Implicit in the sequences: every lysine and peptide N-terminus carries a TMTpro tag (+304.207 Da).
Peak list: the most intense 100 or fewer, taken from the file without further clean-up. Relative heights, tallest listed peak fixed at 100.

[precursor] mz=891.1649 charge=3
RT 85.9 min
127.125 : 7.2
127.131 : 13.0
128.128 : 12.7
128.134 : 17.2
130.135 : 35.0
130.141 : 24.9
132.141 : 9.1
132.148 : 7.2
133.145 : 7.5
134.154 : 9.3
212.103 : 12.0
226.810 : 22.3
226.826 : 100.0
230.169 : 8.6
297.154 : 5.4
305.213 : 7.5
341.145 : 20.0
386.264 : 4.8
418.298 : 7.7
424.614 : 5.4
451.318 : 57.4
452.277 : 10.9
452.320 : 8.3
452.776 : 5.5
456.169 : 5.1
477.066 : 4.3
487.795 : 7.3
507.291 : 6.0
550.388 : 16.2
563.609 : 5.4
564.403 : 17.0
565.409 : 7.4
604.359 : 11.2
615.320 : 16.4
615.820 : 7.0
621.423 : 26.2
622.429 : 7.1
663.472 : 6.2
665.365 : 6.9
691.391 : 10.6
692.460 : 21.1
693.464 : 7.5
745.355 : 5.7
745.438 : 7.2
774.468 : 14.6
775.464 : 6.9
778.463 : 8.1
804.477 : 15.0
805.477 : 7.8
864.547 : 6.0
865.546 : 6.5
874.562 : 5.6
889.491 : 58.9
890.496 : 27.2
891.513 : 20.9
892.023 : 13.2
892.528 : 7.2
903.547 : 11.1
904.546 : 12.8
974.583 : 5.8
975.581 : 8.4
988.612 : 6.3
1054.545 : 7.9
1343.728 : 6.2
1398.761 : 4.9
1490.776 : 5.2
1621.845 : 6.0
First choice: DASLLVAAQDDYLQNSVLK, fairly high, 90%
Formula: C106[13C]14H197N25[15N]4O38 | Monoisotopic mass: 2670.4725 Da | Mass error: +0.1 ppm | Intensity explained: 37% | Bonds covered: 8 of 18 | Species: Bdellovibrio bacteriovorus | Neutral mass: 2670.473 Da | Residues the ladder does not order: D1-L4, A8-Q14, N15-S16
Assigned peaks:
reporter ion	127.13
reporter ion	127.13
reporter ion	128.13
reporter ion	128.13
reporter ion	130.14
reporter ion	130.14
reporter ion	132.14
reporter ion	132.15
reporter ion	133.15
reporter ion	134.15
intact tag	305.21
y1	451.32
y1 iso1	452.32
y2	564.40
y2 iso1	565.41
y3	663.47
b4	691.39
b5	804.48
b5 iso1	805.48
y5	864.55
y5 iso1	865.55
b6	903.55
b6 iso1	904.55
b7	974.58
y6-NH3	975.58

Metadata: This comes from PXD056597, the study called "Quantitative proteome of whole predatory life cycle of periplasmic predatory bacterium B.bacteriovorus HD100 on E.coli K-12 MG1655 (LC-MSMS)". Source organism: Bdellovibrio bacteriovorus HD100. Sample conditions: strain: HD100 and K-12 MG1655; material: cell pellet; genotype: wild type; medium: Ca/HEPES buffer. Enzyme used for proteolysis: trypsin. Analysis was carried out on Orbitrap Fusion Lumos.